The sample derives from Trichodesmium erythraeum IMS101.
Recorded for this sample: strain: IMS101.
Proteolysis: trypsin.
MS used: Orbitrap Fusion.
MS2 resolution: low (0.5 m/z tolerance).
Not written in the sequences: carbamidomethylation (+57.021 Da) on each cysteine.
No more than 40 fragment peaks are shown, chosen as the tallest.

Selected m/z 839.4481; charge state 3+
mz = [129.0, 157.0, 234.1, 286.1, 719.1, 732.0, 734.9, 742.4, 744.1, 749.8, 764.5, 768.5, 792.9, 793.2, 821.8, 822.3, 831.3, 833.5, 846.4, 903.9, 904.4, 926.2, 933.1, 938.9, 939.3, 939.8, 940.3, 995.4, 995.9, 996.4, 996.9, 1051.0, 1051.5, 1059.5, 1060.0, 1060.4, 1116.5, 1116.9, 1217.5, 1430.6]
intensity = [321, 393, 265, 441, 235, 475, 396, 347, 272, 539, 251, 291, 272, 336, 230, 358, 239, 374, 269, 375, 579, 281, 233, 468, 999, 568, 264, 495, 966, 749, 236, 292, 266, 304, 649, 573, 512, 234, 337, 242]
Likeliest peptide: GVELQIAYGRPDAYQLTQALGPR
Match confidence: secure
PTMs: none
Formula: C112H178N32O34
Calculated monoisotopic mass: 2515.3183 Da
Matched intensity: 44%
Backbone bonds with an ion: 11 of 22
Source protein: Protein serine/threonine phosphatase (Tery_0619, Q118L2)
Organism: Trichodesmium erythraeum
Identified fragments:
mz,ion
939.3,y17(2+)
995.9,y18(2+)
1060.0,y19(2+)
1116.5,y20(2+)
286.1,b3
157.0,b2
903.9,y16(2+)
833.5,precursor-H2O(3+)
742.4,y7
1217.5,y11
793.2,y14(2+)
129.0,a2
1051.0,y19-NH3(2+) or y19-H2O(2+)
846.4,a8
831.3,b15(2+)
821.8,y15(2+)